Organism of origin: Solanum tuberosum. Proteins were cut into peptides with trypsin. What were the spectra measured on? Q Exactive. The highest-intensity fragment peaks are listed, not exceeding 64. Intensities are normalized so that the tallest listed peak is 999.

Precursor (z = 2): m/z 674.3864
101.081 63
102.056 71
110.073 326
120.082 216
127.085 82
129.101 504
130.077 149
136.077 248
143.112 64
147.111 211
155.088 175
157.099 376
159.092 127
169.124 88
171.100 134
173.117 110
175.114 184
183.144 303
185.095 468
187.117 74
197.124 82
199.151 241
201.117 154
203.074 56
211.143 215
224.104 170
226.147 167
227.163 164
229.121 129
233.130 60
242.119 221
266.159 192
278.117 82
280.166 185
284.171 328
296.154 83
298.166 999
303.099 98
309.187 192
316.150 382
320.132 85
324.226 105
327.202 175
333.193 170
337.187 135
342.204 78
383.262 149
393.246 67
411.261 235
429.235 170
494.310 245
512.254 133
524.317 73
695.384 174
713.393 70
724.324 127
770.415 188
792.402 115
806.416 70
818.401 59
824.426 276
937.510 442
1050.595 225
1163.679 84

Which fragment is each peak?
129.101 -> y(1)-H2O, 937.510 -> y(8), 157.099 -> a(2), 284.171 -> y(2), 110.073 -> imm(H), 824.426 -> y(7), 494.310 -> y(4), 411.261 -> b(4), 1050.595 -> y(9), 147.111 -> y(1), 266.159 -> y(2)-H2O, 280.166 -> b(3)-H2O, 695.384 -> y(6), 324.226 -> int PLL, 1163.679 -> y(10), 102.056 -> imm(E), 806.416 -> y(7)-H2O, 393.246 -> b(4)-H2O

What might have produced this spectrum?
SPLLLESNPIHK
Match confidence: 0.99

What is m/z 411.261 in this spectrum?
The ion b(4) accounts for m/z 411.261: the first 4 residues (SPLL), charge 1+.

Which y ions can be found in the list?
y1, y2, y4, y6, y7, y8, y9 and y10.

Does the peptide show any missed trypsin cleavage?
Zero missed sites.